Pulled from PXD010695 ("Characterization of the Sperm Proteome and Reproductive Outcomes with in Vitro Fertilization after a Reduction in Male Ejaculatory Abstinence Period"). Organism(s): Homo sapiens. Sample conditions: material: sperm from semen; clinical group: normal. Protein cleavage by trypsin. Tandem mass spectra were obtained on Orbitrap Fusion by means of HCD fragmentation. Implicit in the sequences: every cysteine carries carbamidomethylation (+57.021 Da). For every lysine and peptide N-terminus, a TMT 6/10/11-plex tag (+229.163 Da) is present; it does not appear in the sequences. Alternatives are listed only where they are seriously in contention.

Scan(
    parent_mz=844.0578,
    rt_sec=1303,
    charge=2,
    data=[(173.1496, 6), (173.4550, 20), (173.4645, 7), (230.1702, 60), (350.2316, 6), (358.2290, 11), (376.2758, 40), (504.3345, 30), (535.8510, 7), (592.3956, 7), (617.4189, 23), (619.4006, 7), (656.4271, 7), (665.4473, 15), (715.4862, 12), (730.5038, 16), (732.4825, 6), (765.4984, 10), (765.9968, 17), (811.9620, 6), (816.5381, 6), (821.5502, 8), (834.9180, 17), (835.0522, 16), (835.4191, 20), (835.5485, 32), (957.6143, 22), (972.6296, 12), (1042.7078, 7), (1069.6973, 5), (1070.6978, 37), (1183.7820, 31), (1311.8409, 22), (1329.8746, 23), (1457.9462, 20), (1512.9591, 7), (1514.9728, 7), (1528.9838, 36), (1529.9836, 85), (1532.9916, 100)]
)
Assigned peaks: 376.2758 (y1), 504.3345 (y2), 617.4189 (y3), 730.5038 (y4), 972.6296 (y6), 665.4473 (y7^2), 358.2290 (b1), 715.4862 (b2), 957.6143 (b4), 1070.6978 (b5), 535.8510 (b5^2), 1183.7820 (b6), 592.3956 (b6^2), 1311.8409 (b7), 656.4271 (b7^2), 816.5381 (a3), 1042.7078 (a5), 835.0522 (p-18^2), 835.5485 (p-17^2), 230.1702 (whole tag)
Candidate: QKELLLQK 99%
Modified residues: only the fixed ones; Chemical formula: C69[13C]12H142N15[15N]3O19; Calculated mass: 1686.1012 Da; Bonds covered: 6 of 7; From protein: Outer dense fiber protein 2 (ODF2, Q5BJF6); Position in protein: 252-259; Organism: Homo sapiens